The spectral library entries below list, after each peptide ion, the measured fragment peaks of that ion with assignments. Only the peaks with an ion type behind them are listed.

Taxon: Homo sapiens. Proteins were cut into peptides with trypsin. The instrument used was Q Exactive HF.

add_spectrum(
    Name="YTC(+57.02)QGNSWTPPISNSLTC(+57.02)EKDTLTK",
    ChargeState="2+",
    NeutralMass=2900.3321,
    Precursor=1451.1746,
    peak_list={248.160: (2, "y2"), 289.095: (2, "C(+57.02)Q internal"), 462.287: (3, "y4"), 577.322: (2, "y5"), 705.407: (2, "y6"), 707.247: (2, "b6-NH3"), 724.270: (3, "b6"), 811.302: (2, "b7"), 902.457: (3, "y16 2+"), 979.362: (3, "b8-H2O"), 994.476: (7, "y8"), 1080.420: (15, "b9-H2O"), 1095.539: (8, "y9"), 1098.429: (6, "b9"), 1295.648: (3, "y11"), 1319.106: (3, "y23 2+"), 1405.637: (3, "b12"), 1409.682: (7, "y12"), 1442.169: (5, "precursor-H2O 2+"), 1442.647: (11, "precursor-NH3 2+"), 1496.729: (15, "y13"), 1706.854: (8, "y15"), 1785.898: (8, "y16-H2O"), 1786.882: (12, "y16-NH3"), 1803.923: (100, "y16"), 1904.973: (17, "y17"), 2091.010: (6, "y18"), 2178.047: (2, "y19")}
)
Confidence: very strong, 99%

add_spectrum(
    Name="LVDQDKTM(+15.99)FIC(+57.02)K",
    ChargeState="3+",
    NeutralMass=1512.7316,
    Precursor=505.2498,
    peak_list={120.081: (21, "Imm-F"), 129.102: (60, "y1-H2O"), 130.086: (28, "y1-NH3"), 133.043: (4, "Imm-C(cam)"), 147.113: (55, "y1"), 185.165: (100, "a2"), 213.159: (21, "b2"), 244.092: (14, "DQ internal"), 249.090: (5, "TM(+15.99) internal"), 289.133: (5, "y2-H2O"), 307.143: (44, "y2"), 359.120: (4, "DQD internal"), 420.226: (4, "y3"), 567.295: (4, "y4"), 584.781: (5, "y9-H2O 2+"), 585.273: (10, "y9-NH3 2+"), 593.786: (5, "y9 2+"), 619.299: (20, "y10-CH4SO 2+"), 651.293: (32, "y10 2+"), 668.832: (5, "y11-CH4SO 2+"), 669.329: (5, "y11-CH4SO 2+ isotope"), 700.827: (9, "y11 2+"), 751.382: (10, "y6-CH4SO"), 815.378: (15, "y6"), 994.495: (4, "y8-CH4SO"), 1058.499: (5, "y8")}
)
Confidence: very strong, 99%

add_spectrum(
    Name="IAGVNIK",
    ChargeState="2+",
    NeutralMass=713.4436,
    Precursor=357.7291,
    peak_list={72.081: (3, "Imm-V"), 84.081: (2, "Imm-K-NH3"), 86.097: (100, "Imm-L/I"), 129.102: (4, "y1-H2O"), 147.113: (4, "y1"), 157.133: (19, "a2"), 185.128: (9, "b2"), 200.139: (2, "NI-CO internal"), 228.134: (2, "NI internal"), 260.196: (4, "y2"), 271.140: (8, "GVN internal"), 342.176: (4, "AGVN internal"), 374.240: (5, "y3"), 384.223: (2, "GVNI internal"), 427.266: (3, "a5"), 455.259: (3, "b5"), 530.329: (16, "y5"), 601.367: (20, "y6")}
)
Confidence: very strong, 98%

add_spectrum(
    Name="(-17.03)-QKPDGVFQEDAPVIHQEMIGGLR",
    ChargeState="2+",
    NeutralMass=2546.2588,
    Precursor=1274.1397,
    peak_list={175.119: (13, "y1"), 240.135: (4, "b2"), 270.109: (4, "PDG internal"), 341.182: (7, "KPD internal"), 345.224: (5, "y3"), 369.175: (12, "PDGV internal"), 402.245: (26, "y4"), 452.208: (11, "b4"), 515.331: (10, "y5"), 516.248: (6, "PDGVF internal"), 580.308: (8, "a6"), 590.292: (7, "b6-H2O"), 608.303: (26, "b6"), 644.306: (6, "PDGVFQ internal"), 646.371: (16, "y6"), 727.374: (7, "a7"), 755.372: (17, "b7"), 775.410: (18, "y7"), 866.412: (5, "b8-NH3"), 883.430: (12, "b8"), 903.469: (33, "y8"), 970.485: (10, "y17 2+"), 1012.469: (14, "b9"), 1040.528: (79, "y9"), 1048.530: (43, "y19 2+"), 1110.480: (5, "b10-NH3"), 1127.497: (69, "b10"), 1153.614: (40, "y10"), 1170.544: (5, "a11"), 1180.521: (6, "b11-H2O"), 1181.533: (6, "b11-H2O isotope"), 1198.537: (25, "b11"), 1252.672: (7, "y11"), 1265.135: (23, "precursor-H2O 2+"), 1265.628: (43, "precursor-NH3 2+"), 1349.734: (100, "y12"), 1394.655: (9, "b13"), 1420.769: (98, "y13"), 1507.740: (17, "b14"), 1535.800: (35, "y14"), 1644.796: (15, "b15"), 1664.832: (29, "y15"), 1772.868: (8, "b16"), 1775.879: (9, "y16-NH3"), 1792.911: (23, "y16"), 1901.886: (5, "b17"), 1939.974: (33, "y17"), 2032.941: (6, "b18"), 2146.014: (7, "b19")}
)
Confidence: very strong, 99%

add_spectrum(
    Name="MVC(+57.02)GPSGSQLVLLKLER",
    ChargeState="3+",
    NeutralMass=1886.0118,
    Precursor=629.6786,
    peak_list={133.043: (26, "Imm-C(cam)"), 175.120: (33, "y1"), 203.121: (100, "a2"), 231.117: (28, "b2"), 304.163: (17, "y2"), 329.182: (13, "SQL internal"), 391.145: (15, "b3"), 417.245: (21, "y3"), 545.337: (17, "y4"), 658.428: (24, "y5"), 720.436: (51, "y13 2+"), 748.942: (61, "y14 2+"), 771.509: (48, "y6"), 828.960: (46, "y15 2+"), 870.573: (36, "y7"), 983.658: (15, "y8"), 1111.735: (8, "y9"), 1255.768: (14, "y11")}
)
Confidence: very strong, 99%